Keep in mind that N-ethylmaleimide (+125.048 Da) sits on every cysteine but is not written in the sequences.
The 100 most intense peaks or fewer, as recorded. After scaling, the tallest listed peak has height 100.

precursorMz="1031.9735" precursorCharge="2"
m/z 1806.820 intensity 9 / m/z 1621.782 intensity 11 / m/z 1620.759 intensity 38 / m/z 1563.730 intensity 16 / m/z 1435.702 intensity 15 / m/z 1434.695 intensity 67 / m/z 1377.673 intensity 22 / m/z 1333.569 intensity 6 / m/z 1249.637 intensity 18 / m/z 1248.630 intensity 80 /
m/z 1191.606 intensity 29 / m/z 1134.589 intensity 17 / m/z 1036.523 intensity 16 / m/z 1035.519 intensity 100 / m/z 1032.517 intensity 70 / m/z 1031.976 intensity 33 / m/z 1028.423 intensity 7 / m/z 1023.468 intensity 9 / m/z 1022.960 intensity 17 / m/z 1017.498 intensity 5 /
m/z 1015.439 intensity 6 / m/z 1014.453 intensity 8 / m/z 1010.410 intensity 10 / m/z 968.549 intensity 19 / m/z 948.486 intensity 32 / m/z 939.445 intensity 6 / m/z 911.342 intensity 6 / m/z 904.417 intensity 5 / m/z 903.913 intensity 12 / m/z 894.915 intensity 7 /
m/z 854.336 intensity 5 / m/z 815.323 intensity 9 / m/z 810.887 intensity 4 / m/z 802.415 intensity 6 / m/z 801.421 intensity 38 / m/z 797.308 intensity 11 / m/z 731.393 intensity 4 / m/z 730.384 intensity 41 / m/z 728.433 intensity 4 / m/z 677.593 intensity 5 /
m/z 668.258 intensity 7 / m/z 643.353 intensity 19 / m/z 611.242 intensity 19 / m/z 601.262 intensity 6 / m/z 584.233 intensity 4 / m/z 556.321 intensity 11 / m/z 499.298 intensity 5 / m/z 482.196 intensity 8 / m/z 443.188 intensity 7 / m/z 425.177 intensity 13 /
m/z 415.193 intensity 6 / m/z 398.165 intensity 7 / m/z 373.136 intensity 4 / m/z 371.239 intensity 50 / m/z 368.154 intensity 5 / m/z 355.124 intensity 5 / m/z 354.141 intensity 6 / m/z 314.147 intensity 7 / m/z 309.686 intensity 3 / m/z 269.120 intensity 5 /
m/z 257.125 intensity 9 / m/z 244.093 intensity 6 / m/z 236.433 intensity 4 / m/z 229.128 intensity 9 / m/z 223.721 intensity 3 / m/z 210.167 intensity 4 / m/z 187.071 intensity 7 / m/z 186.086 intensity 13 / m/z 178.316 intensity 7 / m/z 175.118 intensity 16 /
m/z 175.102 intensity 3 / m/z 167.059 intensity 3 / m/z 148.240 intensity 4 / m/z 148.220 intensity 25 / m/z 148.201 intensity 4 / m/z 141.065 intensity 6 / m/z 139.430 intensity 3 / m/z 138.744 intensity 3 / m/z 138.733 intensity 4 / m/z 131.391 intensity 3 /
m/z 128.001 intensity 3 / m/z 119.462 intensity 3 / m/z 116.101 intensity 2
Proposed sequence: GGAAGEGEGEGGVSFASSGQPVR, confident
Calculated mass: 2061.9352 Da; Precursor mass error: -1.3 ppm; Cleavages seen: 19 of 22; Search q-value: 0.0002; Observed mass: 2061.932 Da; Order taken from the database: G1-A3, P21-V22
Peak annotations:
175.118,y1 +R
371.239,y3 +PV
499.298,y4 +Q
556.321,y5 +G
643.353,y6 +S
730.384,y7 +S
801.421,y8 +A
948.486,y9 +F
1035.519,y10 +S
1134.589,y11 +V
1191.606,y12 +G
1248.630,y13 +G
1377.673,y14 +E
1434.695,y15 +G
1563.730,y16 +E
1620.759,y17 +G
810.887,y17²⁺
1806.820,y19 +GE
903.913,y19²⁺
939.445,y20²⁺ +A
186.086,b3 +GGA
257.125,b4 +A
314.147,b5 +G
443.188,b6 +E
815.323,b10
1028.423,b13 +GGV
1333.569,b16 +SFA
1017.498,y10-H2O
894.915,y19-H2O²⁺
425.177,b6-H2O
482.196,b7-H2O
611.242,b8-H2O
668.258,b9-H2O
797.308,b10-H2O
854.336,b11-H2O
911.342,b12-H2O
1010.410,b13-H2O
229.128,a4
415.193,a6
1022.960,parent-H2O²⁺
1031.976,parent²⁺
187.071,GE internal
244.093,GEG internal
373.136,GEGE internal
731.393,y7+i
904.417,y19²⁺+i
1023.468,parent-H2O²⁺+i
1036.523,y10+i
1249.637,y13+i
1435.702,y15+i

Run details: Species listed for the study: Yarrowia lipolytica and Rhodotorula toruloides. Recorded for this sample: strain: IFO0880; material: cells; method: label-free data-dependent acquisition, Orbitrap Fusion Lumos. Protein digestion was performed with trypsin. Fragmentation was done with HCD.